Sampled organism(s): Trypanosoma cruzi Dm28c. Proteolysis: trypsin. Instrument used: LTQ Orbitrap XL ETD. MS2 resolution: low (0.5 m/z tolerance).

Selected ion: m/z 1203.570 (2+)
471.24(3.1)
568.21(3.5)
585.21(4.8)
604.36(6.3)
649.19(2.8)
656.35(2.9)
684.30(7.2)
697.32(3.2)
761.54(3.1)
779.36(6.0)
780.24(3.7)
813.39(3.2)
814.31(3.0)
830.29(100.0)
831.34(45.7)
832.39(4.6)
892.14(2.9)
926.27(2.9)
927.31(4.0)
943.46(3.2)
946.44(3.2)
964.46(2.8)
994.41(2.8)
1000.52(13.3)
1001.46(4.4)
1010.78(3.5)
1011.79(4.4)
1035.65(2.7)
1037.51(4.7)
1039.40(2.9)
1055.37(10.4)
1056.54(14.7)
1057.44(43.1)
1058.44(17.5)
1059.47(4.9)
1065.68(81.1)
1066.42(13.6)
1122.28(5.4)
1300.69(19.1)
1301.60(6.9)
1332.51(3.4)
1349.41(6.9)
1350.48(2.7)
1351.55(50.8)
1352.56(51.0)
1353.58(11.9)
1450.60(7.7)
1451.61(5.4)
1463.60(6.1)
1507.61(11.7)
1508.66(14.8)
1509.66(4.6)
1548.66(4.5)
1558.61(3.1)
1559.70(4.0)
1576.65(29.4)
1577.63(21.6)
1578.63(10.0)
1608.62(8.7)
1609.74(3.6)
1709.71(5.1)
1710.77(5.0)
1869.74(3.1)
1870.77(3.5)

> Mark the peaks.
- 830.29: y7
- 943.46: y8 +I
- 1000.52: y9 +G
- 1057.44: y10 +G
- 1351.55: y12 +FF
- 1450.60: y13 +V
- 1507.61: y14 +G
- 1608.62: y15 +T
- 1709.71: y16 +T
- 1869.74: y17 +C(+57.02)
- 1065.68: y19++ +PY
- 697.32: b5
- 1055.37: b9
- 1349.41: b11 +FF
- 1463.60: b13 +GG
- 1576.65: b14 +I
- 471.24: y4-H2O
- 1039.40: y10-H2O
- 1056.54: y19-H2O++
- 1037.51: b9-H2O
- 1332.51: b11-NH3
- 1558.61: b14-H2O
- 1548.66: a14
- 831.34: y7 isotope
- 1001.46: y9 isotope
- 1058.44: y10 isotope
- 1350.48: b11 isotope
- 1352.56: y12 isotope
- 1451.61: y13 isotope
- 1577.63: b14 isotope
- 1609.74: y15 isotope
- 1710.77: y16 isotope
- 1870.77: y17 isotope

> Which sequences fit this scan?
YLPYC(+57.02)TTGVFFGGIPEDENVK
Conf.: 99%

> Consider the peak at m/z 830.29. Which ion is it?
The ion observed at m/z 830.29 is y7. It represents the last 7 residues (PEDENVK), charge 1+.

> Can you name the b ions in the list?
b5, b9, b11, b13 and b14.

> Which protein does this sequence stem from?
RNA helicase (TCDM_04204, V5B1V6), residues 135 to 155.

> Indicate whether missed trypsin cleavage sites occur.
Count: 0.